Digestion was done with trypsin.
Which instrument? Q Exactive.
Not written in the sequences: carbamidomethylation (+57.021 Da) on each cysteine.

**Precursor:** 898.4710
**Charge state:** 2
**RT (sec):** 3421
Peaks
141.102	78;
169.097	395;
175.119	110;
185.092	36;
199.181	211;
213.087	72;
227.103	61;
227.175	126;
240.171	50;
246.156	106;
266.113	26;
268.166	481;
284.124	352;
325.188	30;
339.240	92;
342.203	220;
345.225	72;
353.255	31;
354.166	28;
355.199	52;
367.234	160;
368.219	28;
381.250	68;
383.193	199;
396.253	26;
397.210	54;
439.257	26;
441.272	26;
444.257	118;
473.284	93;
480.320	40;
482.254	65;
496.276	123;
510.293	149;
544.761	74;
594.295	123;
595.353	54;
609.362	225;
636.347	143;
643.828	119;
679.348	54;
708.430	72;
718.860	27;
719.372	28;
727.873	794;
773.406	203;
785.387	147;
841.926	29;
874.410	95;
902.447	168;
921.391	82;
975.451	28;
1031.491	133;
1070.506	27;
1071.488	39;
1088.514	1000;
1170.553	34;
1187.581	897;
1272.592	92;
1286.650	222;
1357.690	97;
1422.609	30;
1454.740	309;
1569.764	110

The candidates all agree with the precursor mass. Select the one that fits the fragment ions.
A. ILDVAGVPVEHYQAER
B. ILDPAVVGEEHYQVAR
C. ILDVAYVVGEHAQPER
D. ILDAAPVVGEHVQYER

Select B (ILDPAVVGEEHYQVAR). Count of matched b and y ions: 10 for A, 27 for B, 9 for C and 8 for D.

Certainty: very strong, 99%
Fragment annotation: 141.102 -> PA-CO internal | 169.097 -> PA internal | 175.119 -> y1 | 185.092 -> DP-CO internal | 199.181 -> a2 | 213.087 -> DP internal | 227.175 -> b2 | 246.156 -> y2 | 268.166 -> PAV internal | 284.124 -> DPA internal | 342.203 -> b3 | 345.225 -> y3 | 367.234 -> PAVV internal | 383.193 -> DPAV internal | 397.210 -> LDPA internal | 439.257 -> b4 | 473.284 -> y4 | 510.293 -> b5 | 544.761 -> y9^2 | 594.295 -> y10^2 | 609.362 -> b6 | 636.347 -> y5 | 643.828 -> y11^2 | 679.348 -> y12^2 | 708.430 -> b7 | 727.873 -> y13^2 | 773.406 -> y6 | 785.387 -> y14^2 | 841.926 -> y15^2 | 902.447 -> y7 | 1031.491 -> y8 | 1070.506 -> y9-H2O | 1071.488 -> y9-NH3 | 1088.514 -> y9 | 1170.553 -> y10-NH3 | 1187.581 -> y10 | 1286.650 -> y11 | 1357.690 -> y12 | 1454.740 -> y13 | 1569.764 -> y14